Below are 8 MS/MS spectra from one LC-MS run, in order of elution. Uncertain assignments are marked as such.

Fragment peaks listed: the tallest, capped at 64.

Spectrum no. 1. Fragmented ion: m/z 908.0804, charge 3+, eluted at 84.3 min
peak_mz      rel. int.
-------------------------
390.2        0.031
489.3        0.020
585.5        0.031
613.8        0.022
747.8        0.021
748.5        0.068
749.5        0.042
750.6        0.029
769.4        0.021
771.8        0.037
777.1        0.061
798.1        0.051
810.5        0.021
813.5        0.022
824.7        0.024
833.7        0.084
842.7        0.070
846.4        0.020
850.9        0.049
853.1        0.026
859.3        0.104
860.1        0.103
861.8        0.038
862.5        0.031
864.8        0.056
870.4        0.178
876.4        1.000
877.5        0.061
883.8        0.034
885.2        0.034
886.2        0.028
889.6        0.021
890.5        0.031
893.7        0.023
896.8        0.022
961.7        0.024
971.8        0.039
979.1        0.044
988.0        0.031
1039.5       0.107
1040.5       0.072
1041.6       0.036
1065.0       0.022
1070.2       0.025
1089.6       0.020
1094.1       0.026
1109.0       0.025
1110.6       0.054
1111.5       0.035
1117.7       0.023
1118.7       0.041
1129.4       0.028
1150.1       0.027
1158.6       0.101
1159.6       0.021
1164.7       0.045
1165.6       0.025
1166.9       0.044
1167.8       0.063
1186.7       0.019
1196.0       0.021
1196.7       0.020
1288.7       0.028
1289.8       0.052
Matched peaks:
y(4)	390.2
y(5)	489.3
b(5)	585.5
y(7)	748.5
y(7) 13C	749.5
y(8)-17	859.3
y(8)	876.4
y(8) 13C	877.5
b(17)(2+)	988.0
y(9)	1039.5
y(10)	1110.6
y(10) 13C	1111.5
b(23)(2+)	1288.7
Suggested sequence: RTLTIS(ph)QC(cam)SLADDAAYQC(cam)VVGGEK
How sure: 0.45
Lower-ranked matches: RTLTISQC(cam)S(ph)LADDAAYQC(cam)VVGGEK (confidence 0.25); RTLT(ph)ISQC(cam)SLADDAAYQC(cam)VVGGEK (confidence 0.10); RT(ph)LTISQC(cam)SLADDAAYQC(cam)VVGGEK (confidence 0.05)

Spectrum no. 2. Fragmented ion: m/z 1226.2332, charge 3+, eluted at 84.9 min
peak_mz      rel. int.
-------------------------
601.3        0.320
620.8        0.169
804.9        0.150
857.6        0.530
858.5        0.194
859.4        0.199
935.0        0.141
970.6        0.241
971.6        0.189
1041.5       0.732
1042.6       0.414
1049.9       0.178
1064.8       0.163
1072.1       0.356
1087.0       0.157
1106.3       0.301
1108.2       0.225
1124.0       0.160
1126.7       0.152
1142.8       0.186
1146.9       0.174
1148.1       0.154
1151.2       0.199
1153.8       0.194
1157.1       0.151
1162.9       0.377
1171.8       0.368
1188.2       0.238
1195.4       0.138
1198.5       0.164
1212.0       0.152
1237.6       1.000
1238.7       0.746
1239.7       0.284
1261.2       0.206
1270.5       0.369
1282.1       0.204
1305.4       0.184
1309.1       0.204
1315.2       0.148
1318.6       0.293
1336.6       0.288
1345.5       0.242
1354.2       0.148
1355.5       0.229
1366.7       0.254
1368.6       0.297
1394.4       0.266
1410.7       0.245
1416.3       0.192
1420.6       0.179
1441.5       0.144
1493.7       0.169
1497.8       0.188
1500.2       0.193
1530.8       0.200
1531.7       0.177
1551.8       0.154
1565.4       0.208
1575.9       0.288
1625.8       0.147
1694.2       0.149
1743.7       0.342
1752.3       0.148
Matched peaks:
y(5)	601.3
y(7)	857.6
y(7) 13C	858.5
y(16)(2+)	935.0
y(8)	970.6
y(8) 13C	971.6
y(9)	1041.5
y(9) 13C	1042.6
b(11)	1108.2
b(21)-18(2+)	1146.9
y(11)	1237.6
y(11) 13C	1238.7
b(25)-98(2+)	1305.4
b(24)(2+) or b(13)-18	1318.6
b(13)	1336.6
b(25)(2+)	1354.2
y(12)	1366.7
b(26)(2+)	1410.7
b(14)-17	1420.6
b(29)-18(2+)	1565.4
Suggested sequence: RGNNS(ph)AVGSNADLTIEEDEEEEPVALQQAQQVR
How sure: 0.45
Lower-ranked matches: RGNNSAVGS(ph)NADLTIEEDEEEEPVALQQAQQVR (confidence 0.40); RGNNSAVGSNADLT(ph)IEEDEEEEPVALQQAQQVR (confidence 0.05)

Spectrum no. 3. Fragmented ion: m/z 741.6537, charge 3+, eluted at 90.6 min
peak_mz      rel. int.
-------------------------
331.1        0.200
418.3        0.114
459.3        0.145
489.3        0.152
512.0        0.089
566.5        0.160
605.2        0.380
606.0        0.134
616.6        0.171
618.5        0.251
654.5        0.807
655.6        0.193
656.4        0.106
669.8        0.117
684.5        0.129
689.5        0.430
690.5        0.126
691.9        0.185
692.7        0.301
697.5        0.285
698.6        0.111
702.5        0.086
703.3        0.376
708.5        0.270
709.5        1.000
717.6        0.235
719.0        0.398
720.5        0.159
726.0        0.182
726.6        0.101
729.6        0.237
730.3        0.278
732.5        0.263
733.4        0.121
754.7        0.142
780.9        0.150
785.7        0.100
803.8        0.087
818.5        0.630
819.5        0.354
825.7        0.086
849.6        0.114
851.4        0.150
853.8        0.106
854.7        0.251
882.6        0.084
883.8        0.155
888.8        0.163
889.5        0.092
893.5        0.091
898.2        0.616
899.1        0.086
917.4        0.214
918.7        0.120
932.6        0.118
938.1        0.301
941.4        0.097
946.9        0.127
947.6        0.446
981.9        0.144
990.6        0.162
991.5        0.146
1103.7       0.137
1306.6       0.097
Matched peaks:
y(4)	418.3
y(9)(2+)	459.3
y(5)	489.3
b(10)-98(2+)	512.0
b(12)-98(2+)	605.2
y(6)	618.5
y(7)	689.5
y(7) 13C	690.5
b(13)(2+)	703.3
parent-98(3+)	709.5
b(14)-98(2+)	719.0
b(15)-98(2+)	754.7
b(15)(2+)	803.8
y(8)	818.5
y(8) 13C	819.5
b(17)-98(2+)	854.7
b(9)-98	893.5
b(18)-98(2+)	898.2
b(18)-18(2+)	938.1
b(18)(2+)	946.9
b(19)(2+)	990.6
y(11)	1103.7
b(12)	1306.6
Suggested sequence: S(ph)SKAS(ph)LGSLEGEVEAEASSPK
How sure: 0.25
Lower-ranked matches: SS(ph)KAS(ph)LGSLEGEVEAEASSPK (confidence 0.25); S(ph)S(ph)KASLGSLEGEVEAEASSPK (confidence 0.20); S(ph)SKASLGS(ph)LEGEVEAEASSPK (confidence 0.10); something else (confidence 0.20)

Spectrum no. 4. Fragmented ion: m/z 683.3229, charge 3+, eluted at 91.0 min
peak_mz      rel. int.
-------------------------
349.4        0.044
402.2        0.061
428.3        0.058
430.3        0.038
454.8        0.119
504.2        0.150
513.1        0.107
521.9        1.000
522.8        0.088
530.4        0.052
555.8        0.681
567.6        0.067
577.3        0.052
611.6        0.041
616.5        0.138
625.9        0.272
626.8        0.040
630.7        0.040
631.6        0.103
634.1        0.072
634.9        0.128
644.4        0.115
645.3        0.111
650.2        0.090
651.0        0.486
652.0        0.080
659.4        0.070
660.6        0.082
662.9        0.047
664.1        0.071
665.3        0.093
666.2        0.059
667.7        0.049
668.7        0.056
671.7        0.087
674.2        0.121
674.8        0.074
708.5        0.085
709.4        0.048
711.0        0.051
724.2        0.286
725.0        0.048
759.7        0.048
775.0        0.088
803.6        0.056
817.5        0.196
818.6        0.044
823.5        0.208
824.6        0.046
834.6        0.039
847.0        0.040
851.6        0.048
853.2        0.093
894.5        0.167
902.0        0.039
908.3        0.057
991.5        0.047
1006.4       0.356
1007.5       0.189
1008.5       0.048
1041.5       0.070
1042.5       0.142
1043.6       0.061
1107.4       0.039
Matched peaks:
y(4)	402.2
b(8)-98(2+)	454.8
b(4)-98 or b(8)(2+)	504.2
y(9)(2+)	521.9
y(5)	530.4
b(10)-98(2+)	567.6
b(10)(2+)	616.5
y(6)	631.6
parent-98(3+)	651.0
b(11)-98(2+)	660.6
b(12)-98(2+)	711.0
y(13)(2+)	724.2
b(13)-98(2+)	775.0
b(14)-98(2+)	803.6
y(7)	817.5
y(7) 13C	818.6
b(15)-98(2+)	853.2
b(15)(2+)	902.0
b(8)	1006.4
b(8) 13C	1007.5
y(9)	1042.5
y(9) 13C	1043.6
Suggested sequence: RT(ph)PS(ph)PPPLPQWTQGVAR
How sure: 0.99
Calculated monoisotopic mass: 2046.9442 Da

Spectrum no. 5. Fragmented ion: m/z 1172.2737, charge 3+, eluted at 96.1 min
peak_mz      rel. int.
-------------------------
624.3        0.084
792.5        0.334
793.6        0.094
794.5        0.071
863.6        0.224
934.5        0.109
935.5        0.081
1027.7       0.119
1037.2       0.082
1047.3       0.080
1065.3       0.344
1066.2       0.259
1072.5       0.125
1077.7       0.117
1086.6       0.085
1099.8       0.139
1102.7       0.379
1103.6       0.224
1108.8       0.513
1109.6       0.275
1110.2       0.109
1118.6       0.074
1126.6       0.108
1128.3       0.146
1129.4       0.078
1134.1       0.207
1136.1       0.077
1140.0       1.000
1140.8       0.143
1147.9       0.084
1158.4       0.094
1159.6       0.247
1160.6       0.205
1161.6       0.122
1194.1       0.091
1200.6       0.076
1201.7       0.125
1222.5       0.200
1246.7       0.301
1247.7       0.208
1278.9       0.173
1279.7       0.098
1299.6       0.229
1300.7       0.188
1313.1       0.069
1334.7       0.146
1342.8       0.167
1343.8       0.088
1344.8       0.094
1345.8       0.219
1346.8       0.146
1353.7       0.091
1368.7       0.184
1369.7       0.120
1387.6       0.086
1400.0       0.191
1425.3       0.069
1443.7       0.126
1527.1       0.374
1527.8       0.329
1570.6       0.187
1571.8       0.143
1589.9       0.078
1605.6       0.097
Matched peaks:
y(5)	624.3
y(7)	792.5
y(7) 13C	793.6
y(8)	863.6
y(9)	934.5
y(9) 13C	935.5
y(23)(2+)	1065.3
b(10)	1072.5
y(24)-18(2+)	1099.8
y(11)	1102.7
y(11) 13C	1103.6
y(24)(2+)	1108.8
parent-98(3+)	1140.0
y(25)(2+) or b(26)-98(2+)	1158.4
y(12)	1159.6
y(12) 13C	1160.6
b(12)	1200.6
b(13)-98	1201.7
y(27)(2+)	1222.5
y(13)	1246.7
y(13) 13C	1247.7
y(28)(2+)	1278.9
b(13)	1299.6
b(13) 13C	1300.7
b(30)-98(2+)	1313.1
y(29)(2+)	1342.8
y(14)	1345.8
y(14) 13C	1346.8
b(14)-18	1368.7
b(14)-18 13C	1369.7
y(33)(2+)	1527.1
Suggested sequence: AHSS(ph)PASLQLGAVSPGTLTASGVVSGPAAAPAAQHLR
How sure: 0.65
Lower-ranked matches: AHS(ph)SPASLQLGAVSPGTLTASGVVSGPAAAPAAQHLR (confidence 0.15); AHSSPAS(ph)LQLGAVSPGTLTASGVVSGPAAAPAAQHLR (confidence 0.05)

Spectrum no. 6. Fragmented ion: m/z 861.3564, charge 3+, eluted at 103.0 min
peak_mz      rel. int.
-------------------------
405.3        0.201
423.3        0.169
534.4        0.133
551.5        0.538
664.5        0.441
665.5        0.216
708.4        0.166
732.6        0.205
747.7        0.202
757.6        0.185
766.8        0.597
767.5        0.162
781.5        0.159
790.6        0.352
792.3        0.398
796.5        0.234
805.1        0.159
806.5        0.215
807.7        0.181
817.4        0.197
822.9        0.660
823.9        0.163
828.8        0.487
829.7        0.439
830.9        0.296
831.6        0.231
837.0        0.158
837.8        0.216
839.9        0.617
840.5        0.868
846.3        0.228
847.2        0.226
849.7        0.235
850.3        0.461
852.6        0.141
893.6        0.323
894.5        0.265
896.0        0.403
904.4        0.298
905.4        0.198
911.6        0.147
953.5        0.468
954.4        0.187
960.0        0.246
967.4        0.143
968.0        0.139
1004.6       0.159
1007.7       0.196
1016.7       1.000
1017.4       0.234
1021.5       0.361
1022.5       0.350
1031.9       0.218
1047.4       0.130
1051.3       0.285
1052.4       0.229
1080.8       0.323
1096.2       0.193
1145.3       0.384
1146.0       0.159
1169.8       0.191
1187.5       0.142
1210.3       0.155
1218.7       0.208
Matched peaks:
y(3)-18	405.3
y(3)	423.3
y(4)-17	534.4
y(4)	551.5
y(5)	664.5
y(5) 13C	665.5
b(13)-98(2+)	732.6
y(12)(2+)	766.8
b(13)(2+)	781.5
y(6)	792.3
b(14)-98(2+)	796.5
b(8)-98	806.5
parent-98(3+)	828.8
y(13)(2+)	839.9
y(7)	893.6
b(15)(2+)	896.0
b(8)	904.4
b(8) 13C	905.4
b(9)-98	953.5
b(9)-98 13C	954.4
b(16)(2+)	960.0
y(8)-17	1004.6
b(17)(2+)	1016.7
y(8)	1021.5
b(18)-98(2+)	1031.9
b(9)	1051.3
b(9) 13C	1052.4
b(18)(2+)	1080.8
b(19)-98(2+)	1096.2
b(19)(2+)	1145.3
b(20)-98(2+)	1169.8
b(11)-98	1187.5
b(20)(2+)	1218.7
Suggested sequence: IEGGS(ph)S(ph)NVFSM(ox)FEQTQIQEFK
How sure: 0.90
Calculated monoisotopic mass: 2581.0485 Da

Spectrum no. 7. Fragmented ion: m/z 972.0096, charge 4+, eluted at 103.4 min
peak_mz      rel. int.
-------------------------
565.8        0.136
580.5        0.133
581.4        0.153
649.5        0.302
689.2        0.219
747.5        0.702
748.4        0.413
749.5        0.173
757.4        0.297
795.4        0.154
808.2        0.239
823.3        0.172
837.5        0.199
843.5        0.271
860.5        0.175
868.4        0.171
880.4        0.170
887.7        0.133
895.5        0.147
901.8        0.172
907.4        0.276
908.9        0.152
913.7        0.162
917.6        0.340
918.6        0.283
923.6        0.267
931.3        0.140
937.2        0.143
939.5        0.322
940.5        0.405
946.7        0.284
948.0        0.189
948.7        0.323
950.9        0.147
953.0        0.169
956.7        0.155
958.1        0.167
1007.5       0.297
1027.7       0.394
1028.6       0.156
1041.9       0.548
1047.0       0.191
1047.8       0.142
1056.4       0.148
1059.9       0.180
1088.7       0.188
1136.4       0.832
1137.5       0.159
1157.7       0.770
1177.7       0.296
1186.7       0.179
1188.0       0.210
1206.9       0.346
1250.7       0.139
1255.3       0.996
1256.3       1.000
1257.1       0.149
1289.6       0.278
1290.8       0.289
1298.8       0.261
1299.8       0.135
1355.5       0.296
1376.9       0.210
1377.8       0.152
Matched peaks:
y(7)-98	649.5
y(7) or b(8)	747.5
y(16)(2+)	808.2
y(8)-17 or y(17)(2+)	843.5
y(8)	860.5
b(10)	917.6
y(20)(2+)	1007.5
b(22)-18(2+)	1027.7
b(24)(2+)	1136.4
y(24)-98(2+)	1157.7
b(25)(2+)	1186.7
y(24)(2+)	1206.9
y(25)(2+)	1255.3
y(26)(2+)	1298.8
y(27)(2+)	1355.5
b(15)	1376.9
b(15) 13C	1377.8
Suggested sequence: LPPGVDPAAVTSALSPEGVLSIQATPASAQAQLPS(ph)PPAAK
How sure: 0.90
Calculated monoisotopic mass: 3883.9973 Da

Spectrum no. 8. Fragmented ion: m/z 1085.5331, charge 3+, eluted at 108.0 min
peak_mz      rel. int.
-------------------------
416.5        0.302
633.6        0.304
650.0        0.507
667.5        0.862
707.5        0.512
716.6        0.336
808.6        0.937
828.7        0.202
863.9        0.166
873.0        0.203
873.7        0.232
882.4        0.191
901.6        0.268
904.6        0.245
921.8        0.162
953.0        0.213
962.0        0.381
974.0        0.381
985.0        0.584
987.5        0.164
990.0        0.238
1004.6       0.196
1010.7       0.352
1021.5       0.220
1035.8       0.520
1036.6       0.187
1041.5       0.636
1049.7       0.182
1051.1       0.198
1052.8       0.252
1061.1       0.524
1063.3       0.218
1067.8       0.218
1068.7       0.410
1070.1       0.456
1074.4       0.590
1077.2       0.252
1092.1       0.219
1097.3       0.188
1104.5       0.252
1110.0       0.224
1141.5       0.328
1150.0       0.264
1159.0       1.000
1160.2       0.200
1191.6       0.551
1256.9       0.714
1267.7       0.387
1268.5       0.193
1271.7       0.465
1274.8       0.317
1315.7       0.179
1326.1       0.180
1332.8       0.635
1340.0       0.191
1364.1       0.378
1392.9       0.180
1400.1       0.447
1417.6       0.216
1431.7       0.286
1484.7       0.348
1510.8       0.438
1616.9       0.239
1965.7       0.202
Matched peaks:
y(3)	416.5
y(5)	707.5
y(13)(2+)	808.6
y(14)-18(2+)	863.9
y(14)(2+)	873.0
y(7)-17	904.6
y(7)	921.8
b(17)-18(2+)	953.0
b(17)(2+)	962.0
b(18)(2+)	1010.7
y(18)(2+)	1051.1
parent-98(3+)	1052.8
y(20)(2+)	1159.0
b(11)	1267.7
b(11) 13C	1268.5
b(23)(2+)	1274.8
y(11)-17	1315.7
y(11)	1332.8
y(25)(2+)	1417.6
b(14)	1510.8
Suggested sequence: (ac)-S(ph)LVAEAFVSQIAATEPWPENATLYQQLR
How sure: 0.70
Lower-ranked matches: (ac)-SLVAEAFVS(ph)QIAATEPWPENATLYQQLR (confidence 0.20)

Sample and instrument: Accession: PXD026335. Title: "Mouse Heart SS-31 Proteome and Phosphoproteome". The sample was obtained from Mus musculus. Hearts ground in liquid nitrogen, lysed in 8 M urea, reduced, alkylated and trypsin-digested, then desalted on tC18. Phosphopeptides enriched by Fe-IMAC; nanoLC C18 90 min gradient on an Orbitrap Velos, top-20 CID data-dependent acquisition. Sample details: material: heart; extract: phosphopeptide enrichment (Fe-IMAC); method: LTQ Orbitrap Velos, CID ion trap MS/MS. The proteins had been digested by trypsin. The fragments were produced by CID. Fragment m/z values are accurate only to about 0.5.